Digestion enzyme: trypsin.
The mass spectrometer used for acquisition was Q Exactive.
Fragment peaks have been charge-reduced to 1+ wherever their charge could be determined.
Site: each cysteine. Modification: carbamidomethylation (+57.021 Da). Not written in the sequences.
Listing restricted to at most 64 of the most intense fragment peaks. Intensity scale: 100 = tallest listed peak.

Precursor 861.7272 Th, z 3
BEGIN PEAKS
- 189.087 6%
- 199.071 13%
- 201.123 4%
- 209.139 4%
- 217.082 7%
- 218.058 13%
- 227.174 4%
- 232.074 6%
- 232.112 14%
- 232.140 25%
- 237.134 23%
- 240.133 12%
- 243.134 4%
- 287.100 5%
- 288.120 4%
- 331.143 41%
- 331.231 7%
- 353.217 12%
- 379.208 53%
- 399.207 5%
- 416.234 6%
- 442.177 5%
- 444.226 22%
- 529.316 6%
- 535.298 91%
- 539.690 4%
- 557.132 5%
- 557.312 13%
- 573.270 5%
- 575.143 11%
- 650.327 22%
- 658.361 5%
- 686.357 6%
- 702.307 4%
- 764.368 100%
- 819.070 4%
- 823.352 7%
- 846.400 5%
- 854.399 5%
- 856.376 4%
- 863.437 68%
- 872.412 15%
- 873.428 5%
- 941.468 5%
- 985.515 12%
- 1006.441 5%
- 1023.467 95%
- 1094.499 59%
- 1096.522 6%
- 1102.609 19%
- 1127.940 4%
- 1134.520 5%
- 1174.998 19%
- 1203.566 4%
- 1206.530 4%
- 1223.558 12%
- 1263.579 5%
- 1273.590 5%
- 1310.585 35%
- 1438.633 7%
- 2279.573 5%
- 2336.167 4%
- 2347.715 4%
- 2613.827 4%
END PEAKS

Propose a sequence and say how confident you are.
LGCLLEEGLCGASEACVNDGVFGR
Certainty: very strong
Competing matches: none in contention

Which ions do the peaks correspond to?
232.140 -> y(2) | 379.208 -> y(3) | 535.298 -> y(5) | 650.327 -> y(6) | 764.368 -> y(7) | 863.437 -> y(8) | 1023.467 -> y(9) | 1094.499 -> y(10) | 1223.558 -> y(11) | 1310.585 -> y(12) | 1438.633 -> y(14) | 856.376 -> y(16)(2+) | 331.143 -> b(3) | 444.226 -> b(4) | 557.312 -> b(5) | 686.357 -> b(6) | 872.412 -> b(8) | 1273.590 -> b(12) | 846.400 -> y(8)-17 | 1006.441 -> y(9)-17 | 1206.530 -> y(11)-17 | 854.399 -> b(8)-18 | 416.234 -> a(4) | 529.316 -> a(5) | 658.361 -> a(6) | 189.087 -> internal SE-28 | 199.071 -> internal SE-18 | 217.082 -> internal SE | 218.058 -> internal GC | 227.174 -> internal LL | 232.074 -> internal AC | 243.134 -> internal LE | 287.100 -> internal NDG | 288.120 -> internal ASE

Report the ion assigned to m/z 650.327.
The peak at m/z 650.327 is the ion y(6), which here means the last 6 residues (DGVFGR), charge 1+.

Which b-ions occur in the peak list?
b3, b4, b5, b6, b8 and b12.

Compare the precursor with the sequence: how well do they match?
The calculated m/z comes out at 861.7261, for an error of +1.3 ppm.